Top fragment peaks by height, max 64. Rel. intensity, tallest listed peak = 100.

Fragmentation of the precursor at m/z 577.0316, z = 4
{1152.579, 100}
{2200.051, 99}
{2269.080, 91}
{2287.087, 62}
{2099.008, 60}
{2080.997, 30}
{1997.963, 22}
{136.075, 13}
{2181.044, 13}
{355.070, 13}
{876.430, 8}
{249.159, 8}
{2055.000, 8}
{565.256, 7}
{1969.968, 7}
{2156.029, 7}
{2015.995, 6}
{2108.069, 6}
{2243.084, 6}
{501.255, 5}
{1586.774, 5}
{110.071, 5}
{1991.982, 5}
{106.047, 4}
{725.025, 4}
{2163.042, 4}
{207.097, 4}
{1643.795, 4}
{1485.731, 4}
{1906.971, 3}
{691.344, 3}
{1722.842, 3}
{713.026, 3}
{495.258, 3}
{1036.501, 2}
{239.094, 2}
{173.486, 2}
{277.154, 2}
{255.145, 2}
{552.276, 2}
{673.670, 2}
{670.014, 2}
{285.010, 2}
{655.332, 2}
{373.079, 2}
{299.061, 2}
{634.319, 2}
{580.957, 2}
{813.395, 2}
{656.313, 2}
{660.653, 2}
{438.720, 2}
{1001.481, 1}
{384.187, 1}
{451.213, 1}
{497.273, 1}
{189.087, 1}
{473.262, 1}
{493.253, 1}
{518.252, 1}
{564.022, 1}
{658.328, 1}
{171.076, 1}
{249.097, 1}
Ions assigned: 2200.051 b(21) | 2099.008 b(20) | 2080.997 b(20)-H2O | 1997.963 b(19) | 136.075 imm. Y | 565.256 b(5) | 1969.968 a(19) | 501.255 b(5)-CH4SO | 1586.774 y(15) | 207.097 y(2) | 1643.795 y(16) | 1485.731 y(14) | 1722.842 y(17)-H2O | 655.332 y(12)-H2O²⁺ | 580.957 y(17)³⁺ | 1001.481 y(20)²⁺ | 451.213 b(3) | 189.087 y(2)-H2O
First choice: RM[Oxidation]FGGPGTASRPSSSRSYVTTS
Confidence: fairly confident
Protein: Vimentin (VIM, P08670)
Organism: Homo sapiens
Precursor neutral mass: 2304.097 Da
Looks chimeric with: YLNQHIEHV, 2+, precursor 576.79. Ions: 255.145 y(2) | 277.154 b(2) | 384.187 y(3) | 497.273 y(4) | 656.313 b(5) | 876.430 y(7)

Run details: The sample under study is from Homo sapiens. Conditions of this sample: run type: fraction series; strain: SK-N-MC expressing HLA-A*02:01; material: cells; health: Ewing sarcoma; treatment: untreated; extract: HLA class I peptides (bb7.2 immunoprecipitation); fraction: 5. The analysis was done without digesting the sample with a protease. The instrument was Orbitrap Fusion.